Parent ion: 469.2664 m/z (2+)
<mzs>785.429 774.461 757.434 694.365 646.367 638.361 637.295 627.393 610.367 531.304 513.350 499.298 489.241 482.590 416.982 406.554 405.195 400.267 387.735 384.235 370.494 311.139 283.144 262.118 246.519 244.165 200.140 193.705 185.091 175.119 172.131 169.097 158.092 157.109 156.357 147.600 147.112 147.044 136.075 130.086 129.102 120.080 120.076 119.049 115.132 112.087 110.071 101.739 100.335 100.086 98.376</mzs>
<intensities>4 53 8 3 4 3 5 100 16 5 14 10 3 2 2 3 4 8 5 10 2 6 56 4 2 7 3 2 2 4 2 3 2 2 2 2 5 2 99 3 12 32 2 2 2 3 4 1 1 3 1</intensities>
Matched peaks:
y1 +K 147.112
y2 +P 244.165
y3 +R 400.267
y4 +I 513.350
y5 +N 627.393
y6 +F 774.461
y6(2+) 387.735
b2 +YF 311.139
b5 +NIR 694.365
y1-H2O 129.102
y1-NH3 130.086
y5-NH3 610.367
y6-NH3 757.434
a2 283.144
int(FN) 262.118
int(NIR) 384.235
int(FNIR) 531.304
imm. R-NH3 112.087
imm. F 120.080
imm. Y 136.075
Possible peptides:
* YFNIRPK	0.99
Elemental formula: C45H68N12O10
Theoretical neutral mass: 936.5181 Da
Precursor mass error: +0.1 ppm
Share of listed intensity explained: 84%
Bonds covered: 6 of 6
Protein match: Hypothetical lipoprotein (Fjoh_1874, A5FIR7)
Position in protein: 246-252
Peptide ends: one end was not made by the enzyme
Stretches of unproven order: none

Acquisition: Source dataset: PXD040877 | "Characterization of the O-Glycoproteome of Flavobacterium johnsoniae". Source organism: Flavobacterium johnsoniae UW101. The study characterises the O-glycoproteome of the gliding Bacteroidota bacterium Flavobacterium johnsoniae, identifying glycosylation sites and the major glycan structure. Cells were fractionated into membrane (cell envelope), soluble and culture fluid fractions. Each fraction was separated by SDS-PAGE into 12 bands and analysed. Sample details: strain: UW101; extract: SDS-PAGE gel bands, trypsin digest. The digest was prepared with trypsin. The data come from Orbitrap Fusion Lumos.